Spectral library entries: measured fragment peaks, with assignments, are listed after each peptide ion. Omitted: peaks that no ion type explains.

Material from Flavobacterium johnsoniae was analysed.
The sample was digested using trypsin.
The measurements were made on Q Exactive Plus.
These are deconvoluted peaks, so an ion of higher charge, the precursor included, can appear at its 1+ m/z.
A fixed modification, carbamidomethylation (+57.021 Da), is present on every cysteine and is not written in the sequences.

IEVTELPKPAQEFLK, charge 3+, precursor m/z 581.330
1499.848; 0.638 (y13)
1057.602; 1.000 (y9)
832.459; 0.761 (y7)
814.946; 0.195 (y14^2)
700.896; 0.122 (y12^2)
585.849; 0.133 (y10^2)
529.306; 0.171 (y9^2)
344.184; 0.082 (internal TEL)
330.165; 0.220 (internal EVT)
312.156; 0.242 (internal EVT-18)
260.196; 0.112 (y2)
243.134; 0.673 (b2)
242.188; 0.086 (y2-18)
231.097; 0.139 (internal TE)
226.155; 0.292 (internal PK)
215.139; 0.911 (a2)
147.113; 0.286 (y1)
130.086; 0.278 (y1-17)
129.102; 0.430 (y1-18)
120.081; 0.925 (imm. F)
Confidence in the match: 0.99